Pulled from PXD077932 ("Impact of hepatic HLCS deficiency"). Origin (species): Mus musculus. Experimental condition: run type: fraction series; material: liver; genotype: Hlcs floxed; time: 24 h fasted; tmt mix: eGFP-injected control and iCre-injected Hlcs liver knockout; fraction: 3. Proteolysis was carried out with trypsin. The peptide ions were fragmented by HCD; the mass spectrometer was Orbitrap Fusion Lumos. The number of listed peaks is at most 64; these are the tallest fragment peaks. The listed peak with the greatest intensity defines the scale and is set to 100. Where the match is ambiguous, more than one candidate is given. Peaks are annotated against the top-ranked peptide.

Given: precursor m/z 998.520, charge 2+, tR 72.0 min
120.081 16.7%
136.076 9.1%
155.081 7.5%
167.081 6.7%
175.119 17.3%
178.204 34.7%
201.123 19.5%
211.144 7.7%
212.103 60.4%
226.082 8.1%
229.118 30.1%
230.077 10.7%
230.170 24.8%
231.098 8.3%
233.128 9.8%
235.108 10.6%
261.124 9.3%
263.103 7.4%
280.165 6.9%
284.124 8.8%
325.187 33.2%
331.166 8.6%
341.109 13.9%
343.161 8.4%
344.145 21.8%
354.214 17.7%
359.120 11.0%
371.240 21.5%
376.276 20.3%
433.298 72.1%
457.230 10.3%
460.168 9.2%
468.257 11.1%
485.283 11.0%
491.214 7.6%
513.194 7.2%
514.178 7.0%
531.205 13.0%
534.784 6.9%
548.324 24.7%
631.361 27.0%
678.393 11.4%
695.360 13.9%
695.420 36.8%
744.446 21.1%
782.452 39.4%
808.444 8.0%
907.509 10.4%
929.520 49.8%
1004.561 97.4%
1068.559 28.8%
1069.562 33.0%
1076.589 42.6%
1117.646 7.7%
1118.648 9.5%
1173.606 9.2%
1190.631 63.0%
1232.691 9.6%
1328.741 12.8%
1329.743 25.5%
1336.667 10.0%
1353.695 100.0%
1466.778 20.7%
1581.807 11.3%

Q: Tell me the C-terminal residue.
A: K = lysine.

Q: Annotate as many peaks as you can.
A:
m/z 376.276: y1
m/z 433.298: y2
m/z 548.324: y3
m/z 695.360: y4
m/z 808.444: y5
m/z 1068.559: y7
m/z 534.784: y7(2+)
m/z 229.118: b2
m/z 457.230: b4
m/z 631.361: y4-CH4SO
m/z 744.446: y5-CH4SO
m/z 907.509: y6-CH4SO
m/z 1004.561: y7-CH4SO
m/z 1117.646: y8-CH4SO
m/z 1328.741: y10-CH4SO
m/z 201.123: a2
m/z 120.081: imm(F)
m/z 136.076: imm(Y)
m/z 230.170: cleaved tag
m/z 1069.562: y7 13C
m/z 1118.648: y8-CH4SO 13C

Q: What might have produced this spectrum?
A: LDLDFPNLPYLM[Oxidation]DGK[TMT6plex] (prob. 0.98)

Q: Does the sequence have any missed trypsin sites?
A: Zero.